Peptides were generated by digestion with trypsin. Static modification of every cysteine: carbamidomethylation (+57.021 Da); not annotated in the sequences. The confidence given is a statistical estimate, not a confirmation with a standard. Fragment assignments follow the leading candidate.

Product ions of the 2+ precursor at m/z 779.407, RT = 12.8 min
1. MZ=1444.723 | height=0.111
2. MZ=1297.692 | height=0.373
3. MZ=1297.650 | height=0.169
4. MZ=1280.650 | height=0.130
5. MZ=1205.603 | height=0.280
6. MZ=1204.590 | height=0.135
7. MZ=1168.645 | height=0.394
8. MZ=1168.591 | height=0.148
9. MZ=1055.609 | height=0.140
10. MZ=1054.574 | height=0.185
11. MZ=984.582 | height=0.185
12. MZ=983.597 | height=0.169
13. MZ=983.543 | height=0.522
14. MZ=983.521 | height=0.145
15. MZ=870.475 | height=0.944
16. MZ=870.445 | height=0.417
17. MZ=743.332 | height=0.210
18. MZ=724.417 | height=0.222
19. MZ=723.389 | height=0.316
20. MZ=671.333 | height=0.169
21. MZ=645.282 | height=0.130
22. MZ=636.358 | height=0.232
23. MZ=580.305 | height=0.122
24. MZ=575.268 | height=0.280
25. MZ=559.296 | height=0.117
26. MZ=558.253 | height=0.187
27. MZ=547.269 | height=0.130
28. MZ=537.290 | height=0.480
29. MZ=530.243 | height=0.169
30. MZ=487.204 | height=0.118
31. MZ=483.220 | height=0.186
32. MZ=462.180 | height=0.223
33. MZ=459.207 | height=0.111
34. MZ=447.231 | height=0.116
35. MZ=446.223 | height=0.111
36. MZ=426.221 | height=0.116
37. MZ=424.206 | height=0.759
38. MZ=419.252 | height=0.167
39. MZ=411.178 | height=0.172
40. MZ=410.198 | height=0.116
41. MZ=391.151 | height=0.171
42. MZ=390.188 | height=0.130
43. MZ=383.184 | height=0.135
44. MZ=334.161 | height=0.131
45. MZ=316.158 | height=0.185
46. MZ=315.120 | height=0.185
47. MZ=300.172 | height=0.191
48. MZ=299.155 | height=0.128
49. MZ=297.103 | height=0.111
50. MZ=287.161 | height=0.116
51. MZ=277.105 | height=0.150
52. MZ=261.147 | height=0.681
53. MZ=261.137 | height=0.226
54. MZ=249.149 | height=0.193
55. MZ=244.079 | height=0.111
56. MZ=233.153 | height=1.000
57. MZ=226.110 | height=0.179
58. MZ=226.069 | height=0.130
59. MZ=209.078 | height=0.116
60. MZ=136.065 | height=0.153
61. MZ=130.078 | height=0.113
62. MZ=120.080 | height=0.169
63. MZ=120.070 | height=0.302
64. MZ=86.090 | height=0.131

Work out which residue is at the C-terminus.
It is lysine (K).

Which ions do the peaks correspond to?
870.475 y7 | 983.543 y8 | 1054.574 y9 | 1168.645 y10 | 1444.723 y12 | 1297.692 b11 | 558.253 b5-NH3 | 671.333 b6-NH3 | 1280.650 b11-NH3 | 120.080 immonium F

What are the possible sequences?
1) LFENALFSVLYNK	0.99

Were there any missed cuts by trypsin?
No site was missed.

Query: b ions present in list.
b11.